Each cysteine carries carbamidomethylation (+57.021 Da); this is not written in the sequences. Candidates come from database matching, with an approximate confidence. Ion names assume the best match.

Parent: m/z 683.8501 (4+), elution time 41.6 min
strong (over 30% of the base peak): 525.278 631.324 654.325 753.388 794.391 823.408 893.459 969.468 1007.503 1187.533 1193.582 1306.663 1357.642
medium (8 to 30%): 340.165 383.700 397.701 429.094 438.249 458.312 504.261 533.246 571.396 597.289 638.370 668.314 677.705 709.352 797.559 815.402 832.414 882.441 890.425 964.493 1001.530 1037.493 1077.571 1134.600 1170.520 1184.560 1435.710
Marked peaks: y4 (438.249), y5 (525.278), y6 (654.325), y7 (753.388), y8 (882.441), y9 (969.468), y10 (1187.533), y12 (1357.642), y18++ (1001.530), y10-NH3 (1170.520)
Peptide call: AGGIGEVM[Oxidation]PAHILLGIW[Dioxidation]SEVESPGHK
Posterior probability: 0.40

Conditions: Source species: Arabidopsis thaliana. Sample conditions: material: rosette leaf, StrepTactin affinity eluate. Proteolytic enzyme: trypsin. Data were collected on Q Exactive.